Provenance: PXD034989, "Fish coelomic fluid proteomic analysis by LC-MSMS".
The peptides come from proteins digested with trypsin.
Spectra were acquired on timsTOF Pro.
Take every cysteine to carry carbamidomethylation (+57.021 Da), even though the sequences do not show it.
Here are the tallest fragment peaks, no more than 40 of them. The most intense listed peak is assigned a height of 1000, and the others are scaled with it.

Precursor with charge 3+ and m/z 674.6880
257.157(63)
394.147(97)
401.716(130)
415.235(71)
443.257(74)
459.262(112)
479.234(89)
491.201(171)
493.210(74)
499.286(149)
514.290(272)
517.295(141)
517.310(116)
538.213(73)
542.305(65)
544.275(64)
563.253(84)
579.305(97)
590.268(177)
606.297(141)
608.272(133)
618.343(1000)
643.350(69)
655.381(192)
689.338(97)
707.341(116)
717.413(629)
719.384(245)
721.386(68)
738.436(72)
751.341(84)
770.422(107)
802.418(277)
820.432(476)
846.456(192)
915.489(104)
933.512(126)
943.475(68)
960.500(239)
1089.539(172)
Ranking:
  IVVM[+15.9949]M[+15.9949]ITLENEVTELQK, secure, 99%
Modified residues: oxidation on M4 and oxidation on M5
Formula: C87H152N20O30S2
Theoretical neutral mass: 2021.0425 Da
Share of listed intensity explained: 64%
Bond coverage: 10 of 16
Neutral mass: 2021.042 Da
Order not shown by the fragments: I1-M4, E14-K17
Ions assigned:
VM[+15.9949]M[+15.9949] internal	394.147
b(4)+	459.262
VVM[+15.9949]M[+15.9949] internal	493.210
y(4)-H2O+	499.286
y(4)+	517.295
b(5)+	606.297
y(5)+	618.343
b(6)-CH4SO+	655.381
y(6)+	717.413
b(6)+	719.384
b(7)-H2O+	802.418
b(7)+	820.432
y(7)+	846.456
b(8)+	933.512
y(8)-NH3+	943.475
y(8)+	960.500
y(9)+	1089.539